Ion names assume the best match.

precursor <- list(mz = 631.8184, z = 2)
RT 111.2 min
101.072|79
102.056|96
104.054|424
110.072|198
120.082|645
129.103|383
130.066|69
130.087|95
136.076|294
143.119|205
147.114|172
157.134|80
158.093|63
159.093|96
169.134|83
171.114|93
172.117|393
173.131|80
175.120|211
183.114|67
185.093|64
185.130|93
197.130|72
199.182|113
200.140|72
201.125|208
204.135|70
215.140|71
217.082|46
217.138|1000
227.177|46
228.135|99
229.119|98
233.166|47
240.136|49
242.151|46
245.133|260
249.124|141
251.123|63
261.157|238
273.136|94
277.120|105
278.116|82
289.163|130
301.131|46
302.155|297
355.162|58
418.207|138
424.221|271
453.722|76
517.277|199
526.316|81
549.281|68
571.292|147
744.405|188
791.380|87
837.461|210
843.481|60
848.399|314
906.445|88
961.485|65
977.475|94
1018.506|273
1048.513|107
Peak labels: 147.114 is y1; 204.135 is y2; 261.157 is y3; 424.221 is y4; 571.292 is y5; 791.380 is y7; 848.399 is y8; 961.485 is y9; 1018.506 is y10; 245.133 is b2; 302.155 is b3; 129.103 is y1-H2O; 130.087 is y1-NH3; 217.138 is a2; 143.119 is int(LG-CO); 171.114 is int(LG); 228.135 is int(GLG); 278.116 is int(GGY); 104.054 is immonium M; 120.082 is immonium F; 136.076 is immonium Y
Suggested sequence: MLGLGGYFYGGK - 99%
Modifications: none
Elemental formula: C60H87N13O15S
Theoretical neutral mass: 1261.6165 Da
Mass error: +4.5 ppm
Intensity explained: 55%
Cleavages seen: 9 of 11
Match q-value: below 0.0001
Protein's organism: Candida albicans
Measured neutral mass: 1261.622 Da
Order not shown by the fragments: M1-L2, G6-Y7

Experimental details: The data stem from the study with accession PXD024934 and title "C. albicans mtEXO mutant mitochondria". Species: Candida albicans. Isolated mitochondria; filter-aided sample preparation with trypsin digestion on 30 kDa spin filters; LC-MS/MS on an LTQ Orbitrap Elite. Conditions of this sample: material: isolated mitochondria; extract: FASP trypsin digest. Peptides were produced with trypsin as the protease. Peptides were fragmented with HCD and the spectra were recorded on LTQ Orbitrap Elite.